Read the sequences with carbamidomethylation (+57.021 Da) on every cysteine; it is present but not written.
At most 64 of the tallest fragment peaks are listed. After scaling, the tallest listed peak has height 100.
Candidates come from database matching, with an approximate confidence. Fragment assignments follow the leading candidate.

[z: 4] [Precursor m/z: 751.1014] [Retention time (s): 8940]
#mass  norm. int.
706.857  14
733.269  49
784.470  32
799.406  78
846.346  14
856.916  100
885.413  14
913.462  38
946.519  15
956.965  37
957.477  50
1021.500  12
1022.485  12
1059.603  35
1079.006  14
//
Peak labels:
m/z 706.857: y11(2+)
m/z 799.406: y13(2+) +GQ
m/z 856.916: y14(2+) +D
m/z 913.462: y15(2+) +L
m/z 956.965: y16(2+) +S
m/z 1021.500: y17(2+) +E
m/z 733.269: b6
m/z 846.346: b7 +L
Best candidate: SHYCGQLNESLDGQEVTLCGWVHRR (confidence 90%)
Calculated mass: 3000.3719 Da
Explained intensity: 66%
Bonds covered: 8 of 24
Source protein: Aspartate--tRNA(Asp/Asn) ligase (aspS, Q88NJ4)
Protein's organism: Pseudomonas putida

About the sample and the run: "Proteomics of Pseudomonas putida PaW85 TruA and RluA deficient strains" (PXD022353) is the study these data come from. Material from Pseudomonas putida KT2440 was analysed. Sample details: strain: PaW85 (KT2440 isogenic); material: whole cells; genotype: wild type; medium: M9 glucose + casamino acids; time: mid-log phase. enzyme=trypsin. Spectra from LTQ Orbitrap XL.